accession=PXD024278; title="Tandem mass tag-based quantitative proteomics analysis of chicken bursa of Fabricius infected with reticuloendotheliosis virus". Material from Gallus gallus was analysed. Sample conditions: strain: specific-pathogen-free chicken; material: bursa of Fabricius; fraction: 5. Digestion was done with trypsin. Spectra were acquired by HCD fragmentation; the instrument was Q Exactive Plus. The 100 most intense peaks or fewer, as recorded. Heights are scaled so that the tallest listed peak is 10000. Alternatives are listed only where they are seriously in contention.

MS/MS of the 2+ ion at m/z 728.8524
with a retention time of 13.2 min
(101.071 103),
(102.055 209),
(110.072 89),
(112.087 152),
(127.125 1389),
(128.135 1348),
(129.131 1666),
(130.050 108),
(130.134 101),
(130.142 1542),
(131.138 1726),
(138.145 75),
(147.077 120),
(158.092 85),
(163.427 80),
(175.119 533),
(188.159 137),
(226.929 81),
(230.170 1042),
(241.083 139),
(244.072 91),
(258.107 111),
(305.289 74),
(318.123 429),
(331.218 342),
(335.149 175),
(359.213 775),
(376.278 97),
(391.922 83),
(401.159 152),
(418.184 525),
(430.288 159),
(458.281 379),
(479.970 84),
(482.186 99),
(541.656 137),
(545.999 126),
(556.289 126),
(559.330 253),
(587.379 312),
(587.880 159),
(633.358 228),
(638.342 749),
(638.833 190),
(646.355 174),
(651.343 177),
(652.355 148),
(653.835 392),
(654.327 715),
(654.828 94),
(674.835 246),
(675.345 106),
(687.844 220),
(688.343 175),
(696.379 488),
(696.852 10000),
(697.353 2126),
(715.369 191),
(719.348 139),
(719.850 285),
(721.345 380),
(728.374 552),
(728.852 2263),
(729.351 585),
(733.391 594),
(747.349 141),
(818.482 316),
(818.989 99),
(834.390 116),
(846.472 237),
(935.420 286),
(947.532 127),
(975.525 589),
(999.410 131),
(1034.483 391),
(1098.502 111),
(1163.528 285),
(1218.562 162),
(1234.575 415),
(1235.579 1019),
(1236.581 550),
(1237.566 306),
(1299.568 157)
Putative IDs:
- [TMT6plex]-EVTSSIEM[Oxidation]C[Carbamidomethyl]R: almost certain, 99%
Monoisotopic mass: 1455.6901 Da | Precursor error: +0.1 ppm | Neutral mass: 1455.690 Da | Order taken from the database: none
Peak assignments:
102.06  Imm-E
112.09  Imm-R-17
127.13  reporter ion
128.14  reporter ion
129.13  reporter ion
130.13  reporter ion
130.14  reporter ion
131.14  reporter ion
158.09  y(1)-17
175.12  y(1)
230.17  whole tag
318.12  y(2)-17
331.22  a(1)
335.15  y(2)
359.21  b(1)
418.18  y(3)-64
430.29  a(2)
458.28  b(2)
482.19  y(3)
559.33  b(3)
646.36  b(4)
696.85  prec-64^2
697.35  prec-64^2 M+1
719.85  prec-18^2
728.85  prec^2
729.35  prec^2 M+1
733.39  b(5)
747.35  y(6)-64
818.48  a(6)
846.47  b(6)
935.42  y(8)-64
975.53  b(7)
999.41  y(8)
1098.50  y(9)